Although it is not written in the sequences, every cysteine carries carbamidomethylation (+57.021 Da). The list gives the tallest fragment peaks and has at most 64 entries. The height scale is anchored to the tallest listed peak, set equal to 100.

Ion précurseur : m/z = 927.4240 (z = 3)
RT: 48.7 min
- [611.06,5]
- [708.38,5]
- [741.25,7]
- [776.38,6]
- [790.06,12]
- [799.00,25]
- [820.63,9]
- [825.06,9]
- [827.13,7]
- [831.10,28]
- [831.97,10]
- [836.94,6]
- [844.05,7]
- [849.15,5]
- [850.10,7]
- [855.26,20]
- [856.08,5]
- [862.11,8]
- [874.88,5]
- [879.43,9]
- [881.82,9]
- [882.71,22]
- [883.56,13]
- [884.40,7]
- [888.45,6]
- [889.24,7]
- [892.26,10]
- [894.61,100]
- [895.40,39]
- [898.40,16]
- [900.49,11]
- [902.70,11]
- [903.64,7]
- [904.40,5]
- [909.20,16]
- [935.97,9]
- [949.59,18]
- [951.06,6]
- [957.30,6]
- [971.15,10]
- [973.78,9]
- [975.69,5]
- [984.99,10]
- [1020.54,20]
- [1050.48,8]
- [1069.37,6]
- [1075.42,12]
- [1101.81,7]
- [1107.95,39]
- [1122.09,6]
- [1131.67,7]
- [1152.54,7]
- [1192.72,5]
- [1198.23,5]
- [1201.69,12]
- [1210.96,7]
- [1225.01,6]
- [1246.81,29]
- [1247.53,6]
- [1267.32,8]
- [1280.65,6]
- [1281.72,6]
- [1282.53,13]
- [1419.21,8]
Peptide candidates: {"ATAAAAAAAAAASVASAS[+79.9663]SSSTAGS[+79.9663]PTVLTK": "15%", "ATAAAAAAAAAASVASASS[+79.9663]SSTAGS[+79.9663]PTVLTK": "15%", "ATAAAAAAAAAASVASASSSS[+79.9663]TAGS[+79.9663]PTVLTK": "10%", "ATAAAAAAAAAASVASASSS[+79.9663]STAGS[+79.9663]PTVLTK": "10%"}
Same sequence; the site is what is uncertain.
Fragment ions for the first candidate: b20^2 = 820.63; y8 = 882.71; parent-H3PO4^3 = 894.61; y19-H3PO4^2 = 900.49; y20-H3PO4^2 = 935.97; y19^2 = 949.59; y20^2 = 984.99; y21^2 = 1020.54; y26^2 = 1198.23; b28-H2O^2 = 1201.69; b29^2 = 1267.32

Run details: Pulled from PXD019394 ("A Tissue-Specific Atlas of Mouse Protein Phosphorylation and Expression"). The sample was sourced from Mus musculus. The sample: run type: fraction series; material: testis; extract: phosphopeptides, SCX-IMAC enrichment; fraction: 2. Digestion: trypsin. MS instrument: LTQ Orbitrap | fragmentation: CID. Fragment m/z values are accurate only to about 0.5.